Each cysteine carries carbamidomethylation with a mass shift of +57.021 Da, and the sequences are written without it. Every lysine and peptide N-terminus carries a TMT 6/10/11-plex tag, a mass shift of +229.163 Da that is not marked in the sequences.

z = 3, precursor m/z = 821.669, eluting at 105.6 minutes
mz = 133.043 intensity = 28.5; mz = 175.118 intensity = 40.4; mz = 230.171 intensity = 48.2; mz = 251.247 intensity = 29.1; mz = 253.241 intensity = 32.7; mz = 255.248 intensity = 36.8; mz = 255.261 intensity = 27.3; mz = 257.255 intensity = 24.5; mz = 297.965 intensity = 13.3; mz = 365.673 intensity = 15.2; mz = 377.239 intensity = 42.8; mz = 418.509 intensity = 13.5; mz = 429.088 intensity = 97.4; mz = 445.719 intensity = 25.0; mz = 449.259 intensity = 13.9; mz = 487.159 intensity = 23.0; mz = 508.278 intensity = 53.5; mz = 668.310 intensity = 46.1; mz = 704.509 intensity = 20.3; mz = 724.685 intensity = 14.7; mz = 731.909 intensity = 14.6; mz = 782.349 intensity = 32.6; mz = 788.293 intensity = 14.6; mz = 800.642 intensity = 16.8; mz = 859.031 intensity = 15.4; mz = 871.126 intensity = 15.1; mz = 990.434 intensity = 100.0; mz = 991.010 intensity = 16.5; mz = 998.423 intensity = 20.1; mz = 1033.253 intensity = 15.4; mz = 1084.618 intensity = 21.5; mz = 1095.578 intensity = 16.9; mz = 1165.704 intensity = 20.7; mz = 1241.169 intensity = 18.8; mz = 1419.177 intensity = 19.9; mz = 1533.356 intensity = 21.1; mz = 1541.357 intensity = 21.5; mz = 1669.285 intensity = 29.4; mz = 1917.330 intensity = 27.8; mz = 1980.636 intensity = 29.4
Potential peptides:
1. FMCNTDCEADPDNCISER	0.90
Modified residues: only the fixed ones
From protein: Alpha-galactosidase (A0A3Q2CEZ1)
Protein positions: 39-56
Annotation:
m/z 133.043: Imm-C(cam)
m/z 175.118: y1
m/z 230.171: tag ion
m/z 377.239: b1
m/z 487.159: int PDNC
m/z 508.278: b2
m/z 668.310: b3
m/z 782.349: b4
m/z 990.434: y8
m/z 998.423: b6

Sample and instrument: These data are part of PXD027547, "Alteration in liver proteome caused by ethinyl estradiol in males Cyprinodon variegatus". Organism(s): Cyprinodon variegatus. The digest was prepared with trypsin. Data were collected on LTQ Orbitrap Elite.